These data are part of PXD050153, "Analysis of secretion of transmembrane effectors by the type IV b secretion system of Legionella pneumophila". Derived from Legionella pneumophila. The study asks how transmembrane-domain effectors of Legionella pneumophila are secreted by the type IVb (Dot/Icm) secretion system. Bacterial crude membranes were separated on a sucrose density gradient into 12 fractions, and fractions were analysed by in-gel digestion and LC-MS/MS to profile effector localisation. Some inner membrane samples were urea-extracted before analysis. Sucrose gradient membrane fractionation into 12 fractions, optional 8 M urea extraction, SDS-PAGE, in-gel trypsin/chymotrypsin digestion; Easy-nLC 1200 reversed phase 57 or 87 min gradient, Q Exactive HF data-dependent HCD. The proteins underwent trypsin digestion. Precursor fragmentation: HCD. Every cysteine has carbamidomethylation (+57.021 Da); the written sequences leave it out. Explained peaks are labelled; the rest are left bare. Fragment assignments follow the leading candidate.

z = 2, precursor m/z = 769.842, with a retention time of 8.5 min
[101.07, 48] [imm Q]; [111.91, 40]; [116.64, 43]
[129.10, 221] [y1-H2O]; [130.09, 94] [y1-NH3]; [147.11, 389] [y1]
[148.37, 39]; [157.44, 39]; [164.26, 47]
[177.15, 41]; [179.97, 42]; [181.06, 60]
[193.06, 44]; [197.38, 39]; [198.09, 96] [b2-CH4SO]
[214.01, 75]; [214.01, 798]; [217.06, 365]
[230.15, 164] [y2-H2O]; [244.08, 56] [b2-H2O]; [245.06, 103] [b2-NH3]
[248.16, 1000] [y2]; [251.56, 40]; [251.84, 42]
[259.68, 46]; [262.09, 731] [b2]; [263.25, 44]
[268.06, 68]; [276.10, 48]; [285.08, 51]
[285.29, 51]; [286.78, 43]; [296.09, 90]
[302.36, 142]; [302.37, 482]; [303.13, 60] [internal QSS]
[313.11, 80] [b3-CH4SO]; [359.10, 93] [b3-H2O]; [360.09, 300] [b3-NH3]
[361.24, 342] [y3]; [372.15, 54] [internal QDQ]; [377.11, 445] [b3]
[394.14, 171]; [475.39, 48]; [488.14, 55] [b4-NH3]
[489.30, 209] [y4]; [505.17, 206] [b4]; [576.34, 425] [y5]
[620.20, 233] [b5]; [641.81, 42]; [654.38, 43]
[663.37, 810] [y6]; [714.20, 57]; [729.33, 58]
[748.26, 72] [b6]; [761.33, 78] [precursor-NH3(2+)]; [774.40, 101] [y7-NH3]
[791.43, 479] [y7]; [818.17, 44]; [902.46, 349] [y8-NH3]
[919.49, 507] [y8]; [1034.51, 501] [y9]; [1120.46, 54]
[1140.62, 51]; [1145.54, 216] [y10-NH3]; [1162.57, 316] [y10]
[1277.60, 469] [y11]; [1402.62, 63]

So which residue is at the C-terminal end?
K (lysine).

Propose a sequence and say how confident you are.
M[Oxidation]NDQDQQSSQITK (confident)